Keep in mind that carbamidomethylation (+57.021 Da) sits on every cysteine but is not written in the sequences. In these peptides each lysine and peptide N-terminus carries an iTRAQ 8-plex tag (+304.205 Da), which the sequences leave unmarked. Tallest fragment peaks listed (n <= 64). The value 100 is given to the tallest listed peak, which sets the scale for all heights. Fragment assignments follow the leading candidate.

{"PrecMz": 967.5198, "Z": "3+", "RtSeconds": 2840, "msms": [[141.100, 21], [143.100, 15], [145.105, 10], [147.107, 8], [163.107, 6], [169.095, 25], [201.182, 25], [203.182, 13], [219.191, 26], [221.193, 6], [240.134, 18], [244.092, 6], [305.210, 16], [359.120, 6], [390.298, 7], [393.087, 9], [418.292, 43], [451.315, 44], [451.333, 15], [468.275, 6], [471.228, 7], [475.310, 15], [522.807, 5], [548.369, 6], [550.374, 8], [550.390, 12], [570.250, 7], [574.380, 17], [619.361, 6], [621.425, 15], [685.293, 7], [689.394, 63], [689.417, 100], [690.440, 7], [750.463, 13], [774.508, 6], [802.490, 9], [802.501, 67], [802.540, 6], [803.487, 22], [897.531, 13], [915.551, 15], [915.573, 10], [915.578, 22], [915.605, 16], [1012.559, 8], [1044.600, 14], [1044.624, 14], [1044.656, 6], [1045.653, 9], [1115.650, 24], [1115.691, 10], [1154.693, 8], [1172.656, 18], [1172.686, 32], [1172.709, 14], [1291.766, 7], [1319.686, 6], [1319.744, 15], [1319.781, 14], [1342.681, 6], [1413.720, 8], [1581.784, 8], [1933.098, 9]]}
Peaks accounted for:
689.417	b4
802.501	b5
451.315	y1
418.292	b1
1172.686	b9
169.095	PA internal
1115.650	b8
915.578	b6
141.100	PA-CO internal
240.134	PAA internal
574.380	b3
305.210	intact tag
621.425	y3
1319.744	b10
475.310	b2
1044.624	b7
750.463	y4
897.531	y5
550.390	y2
1012.559	y6
1413.720	y10
1581.784	y12
1154.693	b9-H2O
390.298	a1
570.250	PAASNE internal
244.092	NE internal
1342.681	y9
359.120	NED internal
Proposed peptide: LGVDIIEAGFPAASNEDFEAVK
Est. probability: 0.99
Modifications: only the fixed ones; Calculated mass: 2899.5429 Da; Precursor error: -1.8 ppm; Cleavages seen: 18 of 21; Neutral mass: 2899.538 Da; Order taken from the database: P11-A12, S14-E16

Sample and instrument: The sample was obtained from Arachis hypogaea. Conditions of this sample: run type: fraction series; material: shell; extract: high-pH reversed-phase peptide fraction; itraq channels: mixed treatment conditions. The digest was prepared with trypsin. Instrument | TripleTOF 5600.